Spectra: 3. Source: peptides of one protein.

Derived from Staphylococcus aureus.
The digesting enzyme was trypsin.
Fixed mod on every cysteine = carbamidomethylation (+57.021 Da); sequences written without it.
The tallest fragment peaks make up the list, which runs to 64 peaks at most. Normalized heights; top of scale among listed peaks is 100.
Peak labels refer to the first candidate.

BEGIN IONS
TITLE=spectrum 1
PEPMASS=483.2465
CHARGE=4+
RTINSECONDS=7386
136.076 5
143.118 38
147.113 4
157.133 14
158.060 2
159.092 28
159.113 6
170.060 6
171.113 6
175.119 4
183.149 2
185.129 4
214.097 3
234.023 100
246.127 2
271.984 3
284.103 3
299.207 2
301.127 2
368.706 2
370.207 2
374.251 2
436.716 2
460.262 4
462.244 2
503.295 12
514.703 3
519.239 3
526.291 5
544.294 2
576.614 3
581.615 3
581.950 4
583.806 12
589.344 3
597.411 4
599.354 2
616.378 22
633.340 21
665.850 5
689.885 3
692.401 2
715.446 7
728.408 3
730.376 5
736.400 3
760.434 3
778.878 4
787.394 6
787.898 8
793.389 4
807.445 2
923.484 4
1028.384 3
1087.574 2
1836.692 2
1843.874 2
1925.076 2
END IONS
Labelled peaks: 147.113 (y1 +K), 374.251 (y3 +RA), 503.295 (y4 +E), 616.378 (y5 +I), 715.446 (y6 +V), 1087.574 (y9 +ENE), 544.294 (y9++), 665.850 (y11++ +DK), 730.376 (y12++ +E), 787.394 (y13++ +N), 171.113 (b2 +GL), 599.354 (y5-NH3), 143.118 (a2), 159.092 (immonium W), 787.898 (y13++ M+1)
Possible peptides: {"GLWNEDKENEVIERAK": "99%"}

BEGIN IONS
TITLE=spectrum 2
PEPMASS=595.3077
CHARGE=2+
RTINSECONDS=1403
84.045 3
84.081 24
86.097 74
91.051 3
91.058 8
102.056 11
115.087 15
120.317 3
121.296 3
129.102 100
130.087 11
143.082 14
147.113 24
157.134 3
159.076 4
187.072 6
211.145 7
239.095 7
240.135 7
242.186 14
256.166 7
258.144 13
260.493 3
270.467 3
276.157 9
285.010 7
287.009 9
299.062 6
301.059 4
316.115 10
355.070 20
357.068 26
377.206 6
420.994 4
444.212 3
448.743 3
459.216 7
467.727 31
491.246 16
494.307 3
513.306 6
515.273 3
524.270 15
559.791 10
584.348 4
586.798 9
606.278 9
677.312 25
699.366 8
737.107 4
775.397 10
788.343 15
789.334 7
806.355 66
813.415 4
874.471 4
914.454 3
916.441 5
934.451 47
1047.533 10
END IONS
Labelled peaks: 147.113 (y1 +K), 276.157 (y2 +E), 377.206 (y3 +T), 491.246 (y4 +N), 606.278 (y5 +D), 677.312 (y6 +A), 806.355 (y7 +E), 934.451 (y8 +K), 467.727 (y8++), 1047.533 (y9 +I), 524.270 (y9++), 559.791 (y10++ +A), 143.082 (b2 +AA), 256.166 (b3 +I), 513.306 (b5 +KE), 584.348 (b6 +A), 699.366 (b7 +D), 813.415 (b8 +N), 914.454 (b9 +T), 129.102 (y1-H2O), 130.087 (y1-NH3), 258.144 (y2-H2O), 788.343 (y7-H2O), 789.334 (y7-NH3), 916.441 (y8-H2O), 459.216 (y8-NH3++), 515.273 (y9-H2O++), 115.087 (a2), 586.798 (precursor-NH3++), 159.076 (internal AD-CO), 187.072 (internal AD), 242.186 (internal IK), 316.115 (internal EAD), 444.212 (internal KEAD), 84.045 (immonium E-H2O), 84.081 (immonium K-NH3), 86.097 (immonium L/I), 102.056 (immonium E)
Possible peptides: {"AAIKEADNTEK": "99%"}

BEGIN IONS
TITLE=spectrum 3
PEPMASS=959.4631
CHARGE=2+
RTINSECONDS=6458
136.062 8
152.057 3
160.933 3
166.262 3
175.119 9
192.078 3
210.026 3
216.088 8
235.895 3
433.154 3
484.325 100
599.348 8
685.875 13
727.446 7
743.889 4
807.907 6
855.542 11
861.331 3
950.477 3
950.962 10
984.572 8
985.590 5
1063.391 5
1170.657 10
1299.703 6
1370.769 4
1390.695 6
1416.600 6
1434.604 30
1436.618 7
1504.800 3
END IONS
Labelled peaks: 175.119 (y1 +R), 484.325 (y4 +PLV), 599.348 (y5 +D), 727.446 (y6 +K), 855.542 (y7 +K), 984.572 (y8 +E), 1170.657 (y9 +W), 1299.703 (y10 +E), 685.875 (y11++ +A), 807.907 (y13++ +ED), 433.154 (b4), 1063.391 (b9), 1434.604 (b12 +KKD), 1416.600 (b12-H2O), 950.962 (precursor-NH3++)
Possible peptides: {"TSDEDAEWEKKDPLVR": "99%"}

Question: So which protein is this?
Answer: Pyruvate dehydrogenase E1 component subunit alpha (pdhA, P60089).

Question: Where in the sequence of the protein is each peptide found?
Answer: TSDEDAEWEKKDPLVR (285-300), GLWNEDKENEVIERAK (309-324), AAIKEADNTEK (329-339).

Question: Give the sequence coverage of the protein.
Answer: The protein has 370 residues and they cover 43 of them (12%).